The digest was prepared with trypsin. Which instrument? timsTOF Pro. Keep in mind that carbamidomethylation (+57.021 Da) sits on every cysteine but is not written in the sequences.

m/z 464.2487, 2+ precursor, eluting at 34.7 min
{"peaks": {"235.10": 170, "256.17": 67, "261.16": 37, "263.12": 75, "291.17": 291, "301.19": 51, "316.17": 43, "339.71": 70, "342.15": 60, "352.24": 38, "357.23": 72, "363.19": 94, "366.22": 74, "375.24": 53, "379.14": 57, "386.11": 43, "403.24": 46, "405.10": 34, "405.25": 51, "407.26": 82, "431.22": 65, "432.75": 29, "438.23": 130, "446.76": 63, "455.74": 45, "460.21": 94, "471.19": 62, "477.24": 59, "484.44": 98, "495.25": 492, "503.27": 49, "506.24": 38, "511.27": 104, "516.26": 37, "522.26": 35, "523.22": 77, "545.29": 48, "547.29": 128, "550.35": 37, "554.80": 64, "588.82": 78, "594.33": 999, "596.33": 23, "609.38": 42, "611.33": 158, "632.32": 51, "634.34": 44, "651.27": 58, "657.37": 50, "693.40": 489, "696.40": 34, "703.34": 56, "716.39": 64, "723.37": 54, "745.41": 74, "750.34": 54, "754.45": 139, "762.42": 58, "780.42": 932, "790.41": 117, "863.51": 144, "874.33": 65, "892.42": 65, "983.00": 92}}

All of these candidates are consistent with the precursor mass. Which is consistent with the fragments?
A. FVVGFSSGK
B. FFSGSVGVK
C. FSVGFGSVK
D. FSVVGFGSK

Answer: D
Totals of matched b and y ions: 2 for A, 1 for B, 4 for C and 7 for D.

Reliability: 99%
Annotated peaks:
  291.17 y3+
  438.23 y4+
  495.25 y5+
  594.33 y6+
  693.40 y7+
  780.42 y8+
  235.10 b2+
  477.24 y5-H2O+
  762.42 y8-H2O+
  316.17 b3-H2O+
  455.74 prec-NH3++
  256.17 VVG internal